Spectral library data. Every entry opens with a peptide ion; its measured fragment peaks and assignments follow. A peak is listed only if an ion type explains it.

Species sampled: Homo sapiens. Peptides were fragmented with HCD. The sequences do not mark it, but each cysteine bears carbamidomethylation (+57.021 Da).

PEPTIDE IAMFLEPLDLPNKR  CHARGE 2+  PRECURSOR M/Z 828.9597
120.081 (20) immonium F
175.119 (8) y1
185.129 (5) b2
215.139 (4) int(LE-CO)
233.165 (8) int(FL-CO)
243.133 (5) int(LE)
251.121 (4) int(MF-CO)
261.163 (6) int(FL)
279.117 (5) int(MF)
316.170 (5) b3
326.172 (8) int(PLD)
340.196 (4) int(PNK)
350.153 (7) int(AMF)
390.204 (4) int(FLE)
392.202 (3) int(MFL)
435.242 (4) a4
463.236 (4) b4
476.783 (24) y8++
497.280 (3) y4-NH3
514.310 (30) y4
532.299 (7) y9-H2O++
597.845 (4) y10++
610.371 (3) y5-NH3
627.394 (59) y5
671.380 (5) y11++
736.901 (3) y12++
742.422 (17) y6
772.417 (3) y13++
855.506 (6) y7
935.531 (4) y8-NH3
952.558 (100) y8
1063.596 (5) y9-H2O
1064.583 (3) y9-NH3
1081.601 (29) y9
1194.688 (15) y10
1341.752 (10) y11
1472.787 (3) y12
1543.820 (3) y13
Est. probability: 99%

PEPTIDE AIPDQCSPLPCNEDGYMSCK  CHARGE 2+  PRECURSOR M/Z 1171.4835
213.087 (5) int(PD)
307.143 (5) y2
341.145 (27) int(PDQ)
394.178 (21) y3
501.176 (16) int(PDQC)
525.216 (13) y4
588.207 (19) int(PDQCS)
745.301 (27) y6
772.333 (5) b7
860.323 (5) y7
982.457 (6) b9
1070.913 (11) y18-NH3++
1079.416 (39) y18++
1343.483 (5) y11-NH3
1360.493 (100) y11
1570.638 (36) y13
1657.675 (20) y14
1817.688 (6) y15
Est. probability: 99%

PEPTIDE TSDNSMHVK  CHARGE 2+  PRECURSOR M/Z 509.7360
110.071 (26) immonium H
129.102 (21) y1-H2O
130.086 (20) y1-NH3
147.113 (32) y1
161.092 (100) a2
171.076 (16) b2-H2O
175.071 (8) int(SD-CO)
185.055 (5) int(SD-H2O)
189.087 (45) b2
202.082 (7) int(NS)
203.066 (11) int(SD)
209.139 (11) int(HV-CO)
230.077 (5) int(DN)
237.134 (29) int(HV)
246.181 (24) y2
269.106 (13) int(MH)
286.103 (15) b3-H2O
299.099 (7) int(SDN-H2O)
304.114 (8) b3
317.109 (12) int(SDN)
356.138 (18) int(SMH)
358.181 (7) y6++
368.175 (10) int(MHV)
383.240 (50) y3
450.205 (5) y8-H2O++
455.207 (8) int(SMHV)
459.209 (6) y8++
470.180 (15) int(NSMH)
514.280 (21) y4
601.312 (34) y5
698.328 (10) y6-NH3
715.354 (42) y6
812.370 (6) y7-H2O
813.353 (12) y7-NH3
830.381 (64) y7
900.388 (7) y8-NH3
917.413 (36) y8
Est. probability: 99%

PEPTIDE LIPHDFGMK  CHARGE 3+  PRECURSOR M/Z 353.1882
84.081 (16) immonium K-NH3
86.097 (100) immonium L/I
104.053 (5) immonium M
110.072 (13) immonium H
120.081 (29) immonium F
129.102 (17) y1-H2O
130.086 (13) y1-NH3
147.113 (20) y1
199.181 (34) a2
207.124 (3) int(PH-CO)
227.175 (3) b2
235.119 (11) int(PH)
253.092 (4) int(HD)
278.152 (2) y2
320.122 (2) int(DFG)
335.175 (3) y3
350.145 (3) int(PHD)
367.668 (14) y6++
416.194 (16) y7++
457.184 (2) int(HDFG)
482.244 (7) y4
554.234 (3) int(PHDFG)
597.269 (9) y5
685.272 (2) int(PHDFGM)
734.329 (9) y6
Est. probability: 99%